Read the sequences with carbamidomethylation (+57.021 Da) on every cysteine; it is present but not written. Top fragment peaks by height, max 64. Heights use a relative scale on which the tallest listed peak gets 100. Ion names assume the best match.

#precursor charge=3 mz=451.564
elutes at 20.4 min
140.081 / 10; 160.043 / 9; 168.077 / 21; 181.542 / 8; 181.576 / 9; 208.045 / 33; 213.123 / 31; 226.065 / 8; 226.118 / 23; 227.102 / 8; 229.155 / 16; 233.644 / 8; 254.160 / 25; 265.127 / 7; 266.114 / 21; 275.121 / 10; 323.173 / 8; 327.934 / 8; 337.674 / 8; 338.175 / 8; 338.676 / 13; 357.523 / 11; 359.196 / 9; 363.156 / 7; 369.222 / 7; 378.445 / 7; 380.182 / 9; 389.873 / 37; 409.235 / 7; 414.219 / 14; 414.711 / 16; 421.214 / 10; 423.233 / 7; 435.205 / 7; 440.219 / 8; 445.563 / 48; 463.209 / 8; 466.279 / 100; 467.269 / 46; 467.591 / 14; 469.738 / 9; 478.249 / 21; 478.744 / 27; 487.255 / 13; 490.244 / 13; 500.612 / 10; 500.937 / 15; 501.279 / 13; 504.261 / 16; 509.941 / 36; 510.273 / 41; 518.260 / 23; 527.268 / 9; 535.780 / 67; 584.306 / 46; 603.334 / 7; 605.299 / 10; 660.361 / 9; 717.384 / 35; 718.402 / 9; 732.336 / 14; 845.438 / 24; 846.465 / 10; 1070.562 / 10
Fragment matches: 168.077 b(2)-H2O | 213.123 y(2) | 226.118 int PQ | 233.644 y(4) 2+ | 254.160 int PR | 265.127 b(3)-H2O | 266.114 b(3)-NH3 | 323.173 int PPQ | 357.523 y(10) 3+ | 359.196 y(7) 2+ | 369.222 y(3) | 389.873 y(11) 3+ | 414.711 y(8)-NH3 2+ | 435.205 b(9)-H2O 2+ | 445.563 p-H2O 3+ | 466.279 y(4) | 478.744 y(9)-NH3 2+ | 487.255 y(9) 2+ | 490.244 b(5)-H2O | 527.268 y(10)-NH3 2+ | 535.780 y(10) 2+ | 584.306 y(11) 2+ | 603.334 y(5) | 660.361 y(6) | 717.384 y(7) | 732.336 b(8)-H2O | 845.438 y(8) | 1070.562 y(10)
Putative IDs:
- QGPPQQGGHPRPP (confident, 99%)
Cleavages seen: 10 of 12 | Taxon: Homo sapiens | Order not fixed by the main ion series: Q1-G2

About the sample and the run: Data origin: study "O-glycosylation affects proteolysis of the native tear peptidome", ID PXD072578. Source species: Homo sapiens. Sample conditions: material: tear fluid; extract: endogenous peptides (10 kDa filtrate). Was there a digestion step? No, the peptides were measured without protease treatment. Fragmentation: HCD; instrument: Orbitrap Eclipse.